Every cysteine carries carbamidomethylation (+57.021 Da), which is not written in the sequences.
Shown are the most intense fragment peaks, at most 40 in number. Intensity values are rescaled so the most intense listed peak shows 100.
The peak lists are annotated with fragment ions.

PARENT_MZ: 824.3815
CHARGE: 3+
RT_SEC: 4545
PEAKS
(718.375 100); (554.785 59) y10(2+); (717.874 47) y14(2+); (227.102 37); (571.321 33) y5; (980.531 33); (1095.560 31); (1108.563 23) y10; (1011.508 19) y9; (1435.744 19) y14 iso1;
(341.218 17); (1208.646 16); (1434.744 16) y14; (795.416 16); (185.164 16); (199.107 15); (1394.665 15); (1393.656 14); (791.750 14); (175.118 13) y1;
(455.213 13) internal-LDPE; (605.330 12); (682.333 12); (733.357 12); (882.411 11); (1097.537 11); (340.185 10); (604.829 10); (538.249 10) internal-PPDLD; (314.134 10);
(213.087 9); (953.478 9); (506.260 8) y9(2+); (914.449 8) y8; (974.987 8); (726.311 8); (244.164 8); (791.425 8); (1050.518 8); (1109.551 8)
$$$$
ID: S(ph)QPPS(ph)PGLIASPAPPDLDPEAVR (0.35) or SQPPS(ph)PGLIAS(ph)PAPPDLDPEAVR (0.30) or S(ph)QPPSPGLIAS(ph)PAPPDLDPEAVR (0.20)
Positional isomers that this scan does not fully resolve.
Species: Mus musculus | Observed mass: 2470.123 Da

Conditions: The sample comes from Mus musculus. Sample details: strain: C57; material: sensorimotor cortex homogenate; treatment: alpha-synuclein preformed fibrils; time: 3 months post-injection; extract: phosphopeptide enrichment (PolyMAC). Protease: trypsin. Peptides were fragmented with HCD and the spectra were recorded on Orbitrap Fusion Lumos.